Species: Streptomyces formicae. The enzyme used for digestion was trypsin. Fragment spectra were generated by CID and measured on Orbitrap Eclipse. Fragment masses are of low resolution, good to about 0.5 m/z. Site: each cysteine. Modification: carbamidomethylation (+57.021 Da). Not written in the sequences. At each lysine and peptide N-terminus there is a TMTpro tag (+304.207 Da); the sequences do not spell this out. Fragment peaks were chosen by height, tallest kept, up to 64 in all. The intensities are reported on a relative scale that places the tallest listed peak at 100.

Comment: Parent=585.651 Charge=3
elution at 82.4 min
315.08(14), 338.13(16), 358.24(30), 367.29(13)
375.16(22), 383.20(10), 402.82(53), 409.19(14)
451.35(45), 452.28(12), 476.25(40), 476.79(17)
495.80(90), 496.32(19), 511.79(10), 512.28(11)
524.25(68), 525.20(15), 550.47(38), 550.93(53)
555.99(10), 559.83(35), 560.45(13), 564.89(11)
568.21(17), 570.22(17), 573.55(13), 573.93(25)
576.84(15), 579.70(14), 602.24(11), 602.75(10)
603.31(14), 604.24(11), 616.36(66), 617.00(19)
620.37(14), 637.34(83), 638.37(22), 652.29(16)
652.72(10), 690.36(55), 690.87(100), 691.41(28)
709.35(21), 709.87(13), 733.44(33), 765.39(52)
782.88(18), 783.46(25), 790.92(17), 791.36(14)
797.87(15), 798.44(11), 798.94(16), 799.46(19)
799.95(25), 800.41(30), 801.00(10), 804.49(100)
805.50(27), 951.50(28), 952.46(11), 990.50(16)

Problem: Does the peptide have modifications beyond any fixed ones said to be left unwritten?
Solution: Nope.

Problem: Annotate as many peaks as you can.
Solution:
m/z 338.13: y2
m/z 409.19: y3
m/z 524.25: y4
m/z 637.34: y5
m/z 765.39: y6
m/z 383.20: y6++
m/z 951.50: y7
m/z 476.25: y7++
m/z 511.79: y8++
m/z 568.21: y9++
m/z 620.37: b3
m/z 733.44: b4
m/z 804.49: b5
m/z 990.50: b6
m/z 495.80: b6++
m/z 559.83: b7++
m/z 616.36: b8++
m/z 709.35: b10++
m/z 790.92: b11++
m/z 550.93: b7-H2O++
m/z 579.70: precursor-H2O+++
m/z 525.20: y4 13C
m/z 638.37: y5 13C
m/z 805.50: b5 13C
m/z 952.46: y7 13C

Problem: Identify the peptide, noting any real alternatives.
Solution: EVSIAWQIDAYR (prob. 99%)